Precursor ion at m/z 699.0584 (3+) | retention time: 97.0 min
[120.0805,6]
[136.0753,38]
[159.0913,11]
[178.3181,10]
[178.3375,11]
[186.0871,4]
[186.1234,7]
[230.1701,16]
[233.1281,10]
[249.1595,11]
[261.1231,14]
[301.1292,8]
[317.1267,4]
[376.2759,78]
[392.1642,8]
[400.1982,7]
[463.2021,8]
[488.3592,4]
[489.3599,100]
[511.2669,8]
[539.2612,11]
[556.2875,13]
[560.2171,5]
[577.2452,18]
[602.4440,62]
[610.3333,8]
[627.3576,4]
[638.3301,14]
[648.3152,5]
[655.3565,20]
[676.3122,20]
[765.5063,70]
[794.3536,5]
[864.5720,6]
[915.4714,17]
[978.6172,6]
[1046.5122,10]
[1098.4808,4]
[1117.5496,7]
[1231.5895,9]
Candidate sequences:
1. VGVWNVPYMANVYLIK[+229.1629] - 99%
Molecular formula: C98[13C]4H156N21[15N]O23S | Theoretical neutral mass: 2094.1539 Da | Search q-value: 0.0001 | Protein match: Procollagen-lysine,2-oxoglutarate 5-dioxygenase 2 (PLOD2, O00469) | Position in protein: 453-468 | Species: Homo sapiens | Observed mass: 2094.153 Da | Residues the ladder does not order: V1-N5, P7-Y8
Ions assigned:
* 136.0753 = imm. Y
* 159.0913 = imm. W
* 186.0871 = int. AN
* 230.1701 = cleaved tag
* 233.1281 = int. PY-CO
* 261.1231 = int. PY
* 301.1292 = int. WN
* 317.1267 = int. MAN
* 376.2759 = y1
* 392.1642 = int. PYM
* 400.1982 = int. VWN
* 463.2021 = int. PYMA
* 489.3599 = y2
* 539.2612 = b5-NH3
* 556.2875 = b5
* 577.2452 = int. PYMAN
* 602.4440 = y3
* 627.3576 = a6
* 638.3301 = b6-NH3
* 655.3565 = b6
* 676.3122 = int. PYMANV
* 765.5063 = y4
* 864.5720 = y5
* 915.4714 = b8
* 978.6172 = y6
* 1046.5122 = b9
* 1117.5496 = b10
* 1231.5895 = b11

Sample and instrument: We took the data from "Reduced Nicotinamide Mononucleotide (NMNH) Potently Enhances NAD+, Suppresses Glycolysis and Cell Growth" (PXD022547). The sample was sourced from Homo sapiens. Sample conditions: material: cultured cells. Proteolytic enzyme: trypsin. Spectra from Orbitrap Fusion Lumos, fragmentation method HCD.